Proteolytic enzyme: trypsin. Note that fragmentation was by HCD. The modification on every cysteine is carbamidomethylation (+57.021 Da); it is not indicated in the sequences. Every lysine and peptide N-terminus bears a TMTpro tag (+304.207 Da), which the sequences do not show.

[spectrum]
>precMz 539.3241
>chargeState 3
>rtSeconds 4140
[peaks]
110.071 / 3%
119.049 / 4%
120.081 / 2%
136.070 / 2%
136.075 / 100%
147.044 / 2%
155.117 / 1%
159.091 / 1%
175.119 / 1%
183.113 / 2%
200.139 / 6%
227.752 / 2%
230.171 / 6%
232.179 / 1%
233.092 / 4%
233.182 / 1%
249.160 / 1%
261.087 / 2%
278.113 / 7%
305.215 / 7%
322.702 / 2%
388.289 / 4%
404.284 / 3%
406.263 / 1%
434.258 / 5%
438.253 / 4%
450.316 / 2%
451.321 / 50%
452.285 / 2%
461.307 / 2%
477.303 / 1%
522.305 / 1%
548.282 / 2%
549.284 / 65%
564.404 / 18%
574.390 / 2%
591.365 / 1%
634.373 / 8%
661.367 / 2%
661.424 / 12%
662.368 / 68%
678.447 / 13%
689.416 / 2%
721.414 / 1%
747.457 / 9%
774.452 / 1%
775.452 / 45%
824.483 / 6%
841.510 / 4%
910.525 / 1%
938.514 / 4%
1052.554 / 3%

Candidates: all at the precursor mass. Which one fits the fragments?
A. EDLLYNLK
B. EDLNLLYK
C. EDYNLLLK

Candidate A, EDLLYNLK.

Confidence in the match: 0.99
What each peak is: 451.32 is y1+, 564.40 is y2+, 678.45 is y3+, 841.51 is y4+, 434.26 is b1+, 549.28 is b2+, 662.37 is b3+, 775.45 is b4+, 938.51 is b5+, 1052.55 is b6+, 661.42 is y3-NH3+, 824.48 is y4-NH3+, 406.26 is a1+, 634.37 is a3+, 747.46 is a4+, 910.53 is a5+, 278.11 is internal YN, 136.08 is imm Y, 305.22 is tag ion